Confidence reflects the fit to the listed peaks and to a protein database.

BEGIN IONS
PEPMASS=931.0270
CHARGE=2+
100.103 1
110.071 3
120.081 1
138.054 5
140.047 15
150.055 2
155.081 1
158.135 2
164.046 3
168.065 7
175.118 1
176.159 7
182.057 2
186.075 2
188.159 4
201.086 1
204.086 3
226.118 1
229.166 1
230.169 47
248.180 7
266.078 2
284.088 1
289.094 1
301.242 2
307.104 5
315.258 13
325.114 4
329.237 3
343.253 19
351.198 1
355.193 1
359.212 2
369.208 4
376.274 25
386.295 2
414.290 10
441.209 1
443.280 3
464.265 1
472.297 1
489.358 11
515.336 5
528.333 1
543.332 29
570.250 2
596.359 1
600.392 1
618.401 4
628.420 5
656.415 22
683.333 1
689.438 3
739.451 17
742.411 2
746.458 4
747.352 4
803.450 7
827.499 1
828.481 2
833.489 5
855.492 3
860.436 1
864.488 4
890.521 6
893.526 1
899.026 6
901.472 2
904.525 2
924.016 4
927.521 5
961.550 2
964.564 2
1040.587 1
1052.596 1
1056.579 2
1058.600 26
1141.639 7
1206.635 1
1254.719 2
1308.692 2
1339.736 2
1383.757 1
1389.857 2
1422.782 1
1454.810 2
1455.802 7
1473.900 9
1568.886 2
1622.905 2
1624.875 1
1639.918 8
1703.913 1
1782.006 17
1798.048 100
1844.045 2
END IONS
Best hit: (tmt)-IAELM(ox)PGASGAEIK(tmt)
Confidence in the match: 99%
Modified residues: a TMT 6/10/11-plex tag on the N-terminus, oxidation on M5 and a TMT 6/10/11-plex tag on K14
Formula: C76[13C]8H143N17[15N]2O25S
Theoretical neutral mass: 1860.0432 Da
Precursor mass error: -2.0 ppm
Intensity explained: 48%
Bonds covered: 13 of 13
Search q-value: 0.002
Source protein: 26S proteasome regulatory subunit 8 (NEMVEDRAFT_v1g196829, A7RGH4)
Protein's organism: Nematostella vectensis
Marked peaks: 226.12 internal-PGA, 230.17 whole tag, 315.26 a1, 343.25 b1, 376.27 y1, 386.30 a2, 414.29 b2, 441.21 internal-PGASGA, 489.36 y2, 515.34 a3, 543.33 b3, 600.39 y3-H2O, 618.40 y3, 628.42 a4, 656.42 b4, 689.44 y4, 739.45 b5-CH4SO, 746.46 y5, 803.45 b5, 833.49 y6, 893.53 b7-CH4SO, 899.03 precursor-CH4SO++, 904.53 y7, 961.55 y8, 964.56 b8-CH4SO, 1040.59 y9-H2O, 1058.60 y9, 1141.64 y10-CH4SO, 1254.72 y11-CH4SO, 1308.69 b12-CH4SO, 1383.76 y12-CH4SO

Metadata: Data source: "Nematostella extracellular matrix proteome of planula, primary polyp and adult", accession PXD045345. The biological source of the sample is Nematostella vectensis. Experimental condition: material: decellularized mesoglea (extracellular matrix). enzyme=trypsin. Mass spectrometer used: Q Exactive.